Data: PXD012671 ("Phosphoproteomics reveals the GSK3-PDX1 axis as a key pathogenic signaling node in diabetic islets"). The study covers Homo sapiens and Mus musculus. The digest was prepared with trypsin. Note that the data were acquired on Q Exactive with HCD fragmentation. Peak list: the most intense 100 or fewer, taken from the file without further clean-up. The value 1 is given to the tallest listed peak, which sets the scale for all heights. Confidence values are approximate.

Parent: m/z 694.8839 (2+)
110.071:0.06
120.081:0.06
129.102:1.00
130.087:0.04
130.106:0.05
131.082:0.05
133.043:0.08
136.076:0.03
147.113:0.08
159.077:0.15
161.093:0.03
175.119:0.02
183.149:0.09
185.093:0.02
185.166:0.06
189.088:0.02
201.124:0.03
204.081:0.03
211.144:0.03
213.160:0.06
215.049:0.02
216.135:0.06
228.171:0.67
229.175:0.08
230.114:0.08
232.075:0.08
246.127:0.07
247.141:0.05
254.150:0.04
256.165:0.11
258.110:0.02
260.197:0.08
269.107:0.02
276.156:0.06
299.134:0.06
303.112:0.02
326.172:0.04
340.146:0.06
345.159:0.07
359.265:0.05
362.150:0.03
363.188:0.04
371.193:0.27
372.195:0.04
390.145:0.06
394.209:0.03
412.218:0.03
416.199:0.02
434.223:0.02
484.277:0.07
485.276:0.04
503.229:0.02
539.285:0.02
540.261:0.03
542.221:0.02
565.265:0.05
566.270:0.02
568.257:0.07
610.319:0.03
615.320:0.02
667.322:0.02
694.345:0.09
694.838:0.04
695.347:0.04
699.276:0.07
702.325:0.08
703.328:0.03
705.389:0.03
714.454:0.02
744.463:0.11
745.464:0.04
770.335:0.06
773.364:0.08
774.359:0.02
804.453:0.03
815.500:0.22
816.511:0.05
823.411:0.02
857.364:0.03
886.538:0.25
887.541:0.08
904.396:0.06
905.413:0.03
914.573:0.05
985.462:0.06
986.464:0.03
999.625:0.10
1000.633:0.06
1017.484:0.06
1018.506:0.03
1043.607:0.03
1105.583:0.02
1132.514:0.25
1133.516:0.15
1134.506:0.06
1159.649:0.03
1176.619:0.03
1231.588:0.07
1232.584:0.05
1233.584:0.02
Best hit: SAAC(cam)LAAGNTLVLK
Match confidence: high
Error: +2.8 ppm | Bond coverage: 10 of 13 | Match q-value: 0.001 | Neutral mass: 1387.753 Da | Stretches of unproven order: S1-A2, N9-L11
Fragment matches: 147.113 (y1), 260.197 (y2), 359.265 (y3), 744.463 (y7), 815.500 (y8), 886.538 (y9), 999.625 (y10), 1159.649 (y11), 159.077 (b2), 230.114 (b3), 390.145 (b4), 503.229 (b5), 702.325 (b8), 129.102 (y1-H2O), 130.087 (y1-NH3), 131.082 (a2), 362.150 (a4), 256.165 (int LAA), 303.112 (int AAC(cam)), 345.159 (int AC(cam)L), 416.199 (int AAC(cam)L), 133.043 (Imm-C(cam)), 130.106 (y1-H2O M+1), 703.328 (b8 M+1), 745.464 (y7 M+1), 887.541 (y9 M+1), 1000.633 (y10 M+1)